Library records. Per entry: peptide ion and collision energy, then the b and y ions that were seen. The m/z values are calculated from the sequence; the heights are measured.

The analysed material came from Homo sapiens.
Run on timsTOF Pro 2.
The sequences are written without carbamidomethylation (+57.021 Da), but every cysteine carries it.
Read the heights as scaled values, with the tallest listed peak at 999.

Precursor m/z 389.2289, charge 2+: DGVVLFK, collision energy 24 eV
272.124 349 b_3
294.181 215 y_2
371.193 22 b_4
407.265 772 y_3
484.277 145 b_5
506.334 999 y_4
605.402 446 y_5
662.424 215 y_6

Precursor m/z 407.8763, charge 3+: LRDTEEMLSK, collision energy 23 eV
234.145 289 y_2
270.192 79 b_2
308.158 283 b_5++
347.229 347 y_3
385.219 221 b_3
478.269 999 y_4
486.267 506 b_4
538.258 200 b_9++
554.769 200 y_9++
607.312 372 y_5
615.310 423 b_5
736.355 132 y_6
744.352 400 b_6
837.402 117 y_7
875.393 280 b_7

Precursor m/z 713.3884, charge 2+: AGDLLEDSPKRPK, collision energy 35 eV
244.093 406 b_3
357.177 999 b_4
400.267 560 y_3
470.261 329 b_5
599.304 362 b_6
625.414 538 y_5
712.446 615 y_6
714.330 977 b_7
827.473 505 y_7
898.415 637 b_9
956.516 648 y_8
1069.600 329 y_9
1182.611 110 b_11
1182.684 549 y_10

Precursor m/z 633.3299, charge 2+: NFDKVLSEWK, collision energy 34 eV
262.119 739 b_2
333.192 361 y_2
377.146 554 b_3
505.241 814 b_4
549.267 487 y_4
604.309 806 b_5
662.351 764 y_5
717.393 470 b_6
761.419 999 y_6
804.425 596 b_7
889.514 319 y_7
933.468 243 b_8
1004.541 596 y_8

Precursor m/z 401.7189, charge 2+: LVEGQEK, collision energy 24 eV
276.155 197 y_2
342.202 247 b_3
404.214 311 y_3
461.235 324 y_4
590.278 999 y_5
689.346 585 y_6

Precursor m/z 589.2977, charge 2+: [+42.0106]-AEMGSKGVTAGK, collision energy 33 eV
243.098 343 b_2
275.171 801 y_3
374.138 427 b_3
431.159 250 b_4
475.287 999 y_5
518.192 645 b_5
532.309 614 y_6
660.404 572 y_7
747.436 562 y_8
802.376 239 b_8
804.457 728 y_9
935.498 656 y_10
974.461 104 b_10

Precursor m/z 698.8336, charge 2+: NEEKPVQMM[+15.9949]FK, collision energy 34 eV
244.093 999 b_2
294.181 442 y_2
373.135 442 b_3
501.230 88 b_4
572.257 787 y_4
697.352 460 b_6
700.316 601 y_5
799.384 124 y_6
825.410 654 b_7
896.437 380 y_7
956.451 300 b_8
1024.532 327 y_8
1153.574 389 y_9

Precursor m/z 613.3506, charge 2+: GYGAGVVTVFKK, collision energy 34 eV
221.092 422 b_2
275.208 279 y_2
278.114 391 b_3
349.151 310 b_4
406.172 379 b_5
422.276 366 y_3
505.241 261 b_6
521.345 68 y_4
604.309 379 b_7
622.392 335 y_5
705.357 298 b_8
721.461 999 y_6
804.425 285 b_9
820.529 472 y_7
877.551 788 y_8
948.588 348 y_9
1005.609 459 y_10